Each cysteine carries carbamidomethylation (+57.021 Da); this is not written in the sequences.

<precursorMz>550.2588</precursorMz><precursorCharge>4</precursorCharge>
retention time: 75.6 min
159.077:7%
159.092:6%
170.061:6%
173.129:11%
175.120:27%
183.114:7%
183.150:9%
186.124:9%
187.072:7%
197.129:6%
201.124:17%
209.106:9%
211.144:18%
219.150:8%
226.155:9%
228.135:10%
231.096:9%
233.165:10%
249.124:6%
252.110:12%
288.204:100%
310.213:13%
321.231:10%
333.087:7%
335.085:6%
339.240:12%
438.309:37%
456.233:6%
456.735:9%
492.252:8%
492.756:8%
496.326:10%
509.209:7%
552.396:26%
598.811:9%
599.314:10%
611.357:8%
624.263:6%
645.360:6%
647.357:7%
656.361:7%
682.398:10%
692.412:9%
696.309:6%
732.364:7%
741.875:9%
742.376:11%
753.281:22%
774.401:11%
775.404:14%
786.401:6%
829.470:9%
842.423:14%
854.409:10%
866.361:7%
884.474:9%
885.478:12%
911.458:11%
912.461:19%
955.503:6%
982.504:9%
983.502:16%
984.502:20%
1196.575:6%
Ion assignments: 496.326 (y4), 611.357 (y5 +N(deam)), 682.398 (y6 +A), 228.135 (y6³⁺), 842.423 (y7 +C), 955.503 (y8 +L), 252.110 (b2 +NH), 509.209 (b4 +QE), 753.281 (b6 +ED), 866.361 (b7 +L)
Ranked matches:
1. NHQEEDLTEFLCAN(deam)HVLK, 0.90
Mods: deamidation on N14
Calculated monoisotopic mass: 2197.0110 Da
Precursor mass error: -2.2 ppm
Matched intensity: 14%
Backbone bonds with an ion: 9 of 17
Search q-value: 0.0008
Organism: Homo sapiens
Order not shown by the fragments: N1-H2, Q3-E4, E5-D6, T8-F10, H15-K18

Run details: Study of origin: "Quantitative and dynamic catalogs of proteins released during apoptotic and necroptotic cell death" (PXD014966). Species sampled: Homo sapiens. Experimental condition: time: 7 h; method: label-free. The proteins underwent trypsin digestion. The fragmentation method was HCD.